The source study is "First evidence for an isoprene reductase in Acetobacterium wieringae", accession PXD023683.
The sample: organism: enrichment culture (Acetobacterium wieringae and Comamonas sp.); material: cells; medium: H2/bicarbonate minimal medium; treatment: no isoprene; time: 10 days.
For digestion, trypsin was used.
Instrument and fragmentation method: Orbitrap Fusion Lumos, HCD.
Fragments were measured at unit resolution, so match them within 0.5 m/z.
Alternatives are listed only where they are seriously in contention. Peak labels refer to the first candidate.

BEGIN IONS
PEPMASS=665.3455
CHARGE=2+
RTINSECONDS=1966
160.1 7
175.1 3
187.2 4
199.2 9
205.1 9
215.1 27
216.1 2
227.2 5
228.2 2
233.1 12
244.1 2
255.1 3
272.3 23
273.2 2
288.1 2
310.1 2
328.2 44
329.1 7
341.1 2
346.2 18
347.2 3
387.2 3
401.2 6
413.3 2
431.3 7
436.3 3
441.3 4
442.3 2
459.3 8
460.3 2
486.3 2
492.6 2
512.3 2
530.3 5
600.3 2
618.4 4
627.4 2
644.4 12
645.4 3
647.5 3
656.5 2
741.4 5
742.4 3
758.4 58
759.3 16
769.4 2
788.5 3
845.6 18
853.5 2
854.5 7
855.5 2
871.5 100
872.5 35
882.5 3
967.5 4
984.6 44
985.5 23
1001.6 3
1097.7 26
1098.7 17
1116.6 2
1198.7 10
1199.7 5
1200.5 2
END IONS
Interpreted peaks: y1 +R (175.1); y2 +P (272.3); y3 +E (401.2); y4 +E (530.3); y5 +N (644.4); y6 +N (758.4); y7 +L (871.5); y7^2+ (436.3); y8 +I (984.6); y9 +L (1097.7); y10 +T (1198.7); b2 +MT (233.1); b3 +L (346.2); b4 +I (459.3); y2-NH3 (255.1); y6-NH3 (741.4); y7-H2O (853.5); y7-NH3 (854.5); y8-NH3 (967.5); b2-H2O (215.1); b3-H2O (328.2); b4-H2O (441.3); a2 (205.1); a4 (431.3); b4 13C (460.3); y5 13C (645.4); y6-NH3 13C (742.4); y6 13C (759.3); y7-NH3 13C (855.5); y7 13C (872.5); y8 13C (985.5); y9 13C (1098.7); y10 13C (1199.7)
Call: MTLILNNEEPR (prob. 99%)
Theoretical neutral mass: 1328.6758 Da | Intensity explained: 84% | Bond coverage: 10 of 10 | Measured neutral mass: 1328.676 Da | Order taken from the database: none